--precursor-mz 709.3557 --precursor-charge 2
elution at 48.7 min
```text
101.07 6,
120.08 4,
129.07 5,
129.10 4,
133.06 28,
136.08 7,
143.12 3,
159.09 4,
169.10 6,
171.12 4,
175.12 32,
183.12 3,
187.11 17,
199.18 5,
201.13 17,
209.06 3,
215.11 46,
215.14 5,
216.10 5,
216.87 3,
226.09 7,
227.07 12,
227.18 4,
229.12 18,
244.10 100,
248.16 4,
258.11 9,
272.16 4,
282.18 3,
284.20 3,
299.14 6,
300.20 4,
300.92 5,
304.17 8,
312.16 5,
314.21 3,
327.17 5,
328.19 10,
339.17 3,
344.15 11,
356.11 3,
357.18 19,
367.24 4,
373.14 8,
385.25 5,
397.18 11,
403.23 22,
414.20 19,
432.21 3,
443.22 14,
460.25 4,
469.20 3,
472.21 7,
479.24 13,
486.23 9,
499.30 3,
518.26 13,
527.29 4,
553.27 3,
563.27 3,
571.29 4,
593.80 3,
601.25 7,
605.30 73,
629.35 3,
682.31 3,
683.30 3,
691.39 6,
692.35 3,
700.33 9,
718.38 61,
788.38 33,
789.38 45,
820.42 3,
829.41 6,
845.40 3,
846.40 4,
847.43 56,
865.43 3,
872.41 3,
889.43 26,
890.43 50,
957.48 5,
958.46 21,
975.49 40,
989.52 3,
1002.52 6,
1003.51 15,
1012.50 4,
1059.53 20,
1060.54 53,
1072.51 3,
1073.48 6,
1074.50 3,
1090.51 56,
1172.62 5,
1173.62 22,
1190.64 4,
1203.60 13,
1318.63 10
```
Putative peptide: VDLDQEISDVER
Assignment confidence: confident, 99%
Chemical formula: C58H96N16O25 | Theoretical neutral mass: 1416.6733 Da | Explained intensity: 58% | Cleavages seen: 11 of 11 | Species: Carnobacterium maltaromaticum | Measured neutral mass: 1416.697 Da
Interpreted peaks: 101.07 -> Imm-Q, 175.12 -> y1, 183.12 -> int. IS-H2O, 187.11 -> a2, 201.13 -> int. IS, 215.11 -> b2, 216.10 -> int. DQ-CO, 229.12 -> int. DL, 244.10 -> int. DQ, 258.11 -> int. QE, 300.20 -> a3, 304.17 -> y2, 328.19 -> b3, 344.15 -> int. DLD, 357.18 -> int. LDQ, 373.14 -> int. DQE, 403.23 -> y3, 443.22 -> b4, 472.21 -> int. DLDQ, 479.24 -> y8-H2O++, 486.23 -> int. LDQE, 518.26 -> y4, 553.27 -> b5-H2O, 571.29 -> b5, 593.80 -> y10-NH3++, 605.30 -> y5, 682.31 -> b6-H2O, 683.30 -> b6-NH3, 700.33 -> b6, 718.38 -> y6, 847.43 -> y7, 957.48 -> y8-H2O, 958.46 -> y8-NH3, 975.49 -> y8, 1072.51 -> y9-H2O, 1090.51 -> y9, 1203.60 -> y10, 1318.63 -> y11

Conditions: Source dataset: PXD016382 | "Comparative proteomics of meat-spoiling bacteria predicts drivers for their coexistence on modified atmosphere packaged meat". Conditions of this sample: material: bacterial cells; medium: meat simulation medium; time: exponential growth phase. Protease: trypsin. The measurements used Q Exactive HF-X as the mass spectrometer and HCD for fragmentation.